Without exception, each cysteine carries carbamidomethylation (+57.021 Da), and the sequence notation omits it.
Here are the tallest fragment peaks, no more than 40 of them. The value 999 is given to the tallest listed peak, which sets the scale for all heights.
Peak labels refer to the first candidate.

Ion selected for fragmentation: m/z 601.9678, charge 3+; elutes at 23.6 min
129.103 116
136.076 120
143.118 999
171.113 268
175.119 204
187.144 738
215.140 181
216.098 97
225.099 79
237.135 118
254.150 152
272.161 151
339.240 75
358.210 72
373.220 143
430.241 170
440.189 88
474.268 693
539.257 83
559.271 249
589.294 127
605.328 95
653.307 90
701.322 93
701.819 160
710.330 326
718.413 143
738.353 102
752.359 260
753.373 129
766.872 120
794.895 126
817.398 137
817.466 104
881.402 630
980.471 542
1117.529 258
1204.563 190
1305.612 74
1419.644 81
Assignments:
imm Y: 136.076
a2: 143.118
b2: 171.113
int IT-CO: 187.144
int IT: 215.140
int NT: 216.098
int SH: 225.099
int HV: 237.135
b3-H2O: 254.150
b3: 272.161
y3: 373.220
int NTSH: 440.189
y4: 474.268
y9 2+: 559.271
y5: 589.294
y11 2+: 653.307
y12-H2O 2+: 701.322
y12-NH3 2+: 701.819
y12 2+: 710.330
y6: 752.359
y13 2+: 766.872
y14 2+: 817.398
y7: 881.402
y8: 980.471
y9: 1117.529
y10: 1204.563
y11: 1305.612
y12: 1419.644
ID: GITINTSHVEYDTPSR(me), probability 45%
Precursor neutral mass: 1802.882 Da

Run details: Peptides were produced with trypsin as the protease. For these measurements the instrument was Q Exactive HF and fragmentation was done by HCD.